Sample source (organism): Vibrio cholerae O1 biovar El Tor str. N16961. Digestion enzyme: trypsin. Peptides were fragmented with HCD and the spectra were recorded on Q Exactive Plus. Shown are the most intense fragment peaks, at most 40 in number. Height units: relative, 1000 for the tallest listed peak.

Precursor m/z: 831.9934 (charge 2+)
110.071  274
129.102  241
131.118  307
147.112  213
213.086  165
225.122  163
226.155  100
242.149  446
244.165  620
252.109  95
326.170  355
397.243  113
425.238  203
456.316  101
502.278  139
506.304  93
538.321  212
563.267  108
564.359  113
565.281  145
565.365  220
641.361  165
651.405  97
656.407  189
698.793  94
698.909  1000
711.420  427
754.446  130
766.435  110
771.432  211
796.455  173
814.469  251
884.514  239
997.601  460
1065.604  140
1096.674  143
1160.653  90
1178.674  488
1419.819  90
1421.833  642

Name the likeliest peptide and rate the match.
IQPDLVLIDGNKIPK
Confidence: 0.99

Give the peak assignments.
129.102: y(1)-H2O
147.112: y(1)
213.086: int PD
225.122: b(2)-NH3
226.155: y(2)-H2O
242.149: b(2)
244.165: y(2)
326.170: int PDL
425.238: int PDLV
538.321: int PDLVL
651.405: int PDLVLI
656.407: y(6)
711.420: y(13)(2+)
771.432: y(7)
884.514: y(8)
997.601: y(9)
1096.674: y(10)
1419.819: b(13)
1421.833: y(13)